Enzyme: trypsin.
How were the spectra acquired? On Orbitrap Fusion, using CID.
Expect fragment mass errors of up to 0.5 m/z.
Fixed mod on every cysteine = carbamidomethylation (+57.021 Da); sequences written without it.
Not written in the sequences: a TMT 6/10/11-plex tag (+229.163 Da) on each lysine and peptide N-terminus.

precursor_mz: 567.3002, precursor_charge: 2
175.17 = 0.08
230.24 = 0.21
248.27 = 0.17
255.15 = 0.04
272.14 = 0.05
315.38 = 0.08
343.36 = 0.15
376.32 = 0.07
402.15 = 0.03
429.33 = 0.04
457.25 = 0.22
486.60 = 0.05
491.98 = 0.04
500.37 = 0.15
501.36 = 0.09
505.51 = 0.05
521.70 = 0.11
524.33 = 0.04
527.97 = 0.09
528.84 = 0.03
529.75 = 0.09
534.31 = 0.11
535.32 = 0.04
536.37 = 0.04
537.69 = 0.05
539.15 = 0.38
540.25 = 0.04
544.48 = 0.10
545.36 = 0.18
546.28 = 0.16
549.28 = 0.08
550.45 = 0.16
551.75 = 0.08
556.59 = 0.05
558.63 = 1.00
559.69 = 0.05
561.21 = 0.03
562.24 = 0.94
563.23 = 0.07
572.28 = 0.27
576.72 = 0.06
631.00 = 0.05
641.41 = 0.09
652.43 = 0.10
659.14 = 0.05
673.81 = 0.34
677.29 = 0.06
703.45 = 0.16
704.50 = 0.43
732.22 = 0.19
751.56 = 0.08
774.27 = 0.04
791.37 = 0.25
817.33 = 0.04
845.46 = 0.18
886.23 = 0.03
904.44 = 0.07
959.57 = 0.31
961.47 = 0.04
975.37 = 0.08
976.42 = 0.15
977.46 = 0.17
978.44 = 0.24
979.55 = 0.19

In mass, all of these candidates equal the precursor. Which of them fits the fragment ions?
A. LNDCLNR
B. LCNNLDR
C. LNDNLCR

Answer: A (LNDCLNR).

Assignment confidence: near certain
Annotation: y1 at 175.17, y2-NH3 at 272.14, a1 at 315.38, b1 at 343.36, y3 at 402.15, a2 at 429.33, b2 at 457.25, precursor-H2O++ at 558.63, y4 at 562.24, y4 13C at 563.23, b3 at 572.28, y5 at 677.29, b4 at 732.22, y6-NH3 at 774.27, y6 at 791.37, b5 at 845.46, b6 at 959.57